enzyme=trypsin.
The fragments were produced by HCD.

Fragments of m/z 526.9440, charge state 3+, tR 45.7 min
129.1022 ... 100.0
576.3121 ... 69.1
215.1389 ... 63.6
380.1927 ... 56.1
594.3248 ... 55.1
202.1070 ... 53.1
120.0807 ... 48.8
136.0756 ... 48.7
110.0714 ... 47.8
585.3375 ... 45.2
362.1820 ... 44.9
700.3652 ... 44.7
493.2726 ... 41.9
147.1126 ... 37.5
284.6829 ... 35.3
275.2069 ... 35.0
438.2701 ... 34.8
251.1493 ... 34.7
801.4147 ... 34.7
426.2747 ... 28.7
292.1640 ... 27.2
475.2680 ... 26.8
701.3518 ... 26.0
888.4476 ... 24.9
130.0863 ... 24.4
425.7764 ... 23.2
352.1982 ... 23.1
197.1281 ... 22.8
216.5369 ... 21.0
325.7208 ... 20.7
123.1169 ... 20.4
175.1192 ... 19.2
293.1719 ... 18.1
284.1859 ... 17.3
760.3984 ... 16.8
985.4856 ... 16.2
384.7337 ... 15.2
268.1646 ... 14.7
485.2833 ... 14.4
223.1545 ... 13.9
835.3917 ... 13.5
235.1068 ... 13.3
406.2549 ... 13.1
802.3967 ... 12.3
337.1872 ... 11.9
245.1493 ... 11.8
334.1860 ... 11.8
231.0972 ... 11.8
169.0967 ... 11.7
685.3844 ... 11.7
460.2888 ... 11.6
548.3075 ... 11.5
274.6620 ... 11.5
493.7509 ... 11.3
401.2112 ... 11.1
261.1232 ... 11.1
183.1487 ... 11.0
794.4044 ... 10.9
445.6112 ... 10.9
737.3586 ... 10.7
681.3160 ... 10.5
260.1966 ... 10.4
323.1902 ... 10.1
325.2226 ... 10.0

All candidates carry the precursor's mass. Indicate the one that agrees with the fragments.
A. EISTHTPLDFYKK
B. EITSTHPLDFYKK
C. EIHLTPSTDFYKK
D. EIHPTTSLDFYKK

C, sequence EIHLTPSTDFYKK. Matches among the b and y ions: 6 for A, 6 for B, 13 for C and 7 for D.

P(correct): 99%
Peak assignments: y(1)-18 (129.1022); b(5)-18 (576.3121); a(2) (215.1389); b(3) (380.1927); b(5) (594.3248); imm(F) (120.0807); imm(Y) (136.0756); imm(H) (110.0714); y(4) (585.3375); b(3)-18 (362.1820); y(5) (700.3652); b(4) (493.2726); y(1) (147.1126); y(2) (275.2069); y(3) (438.2701); internal-IH (251.1493); y(6) (801.4147); internal-YK (292.1640); b(4)-18 (475.2680); y(7) (888.4476); y(1)-17 (130.0863); a(3) (352.1982); y(4)^2 (293.1719); b(7)-18 (760.3984); y(8) (985.4856); internal-IH-28 (223.1545); b(6)-18^2 (337.1872); y(6)^2 (401.2112)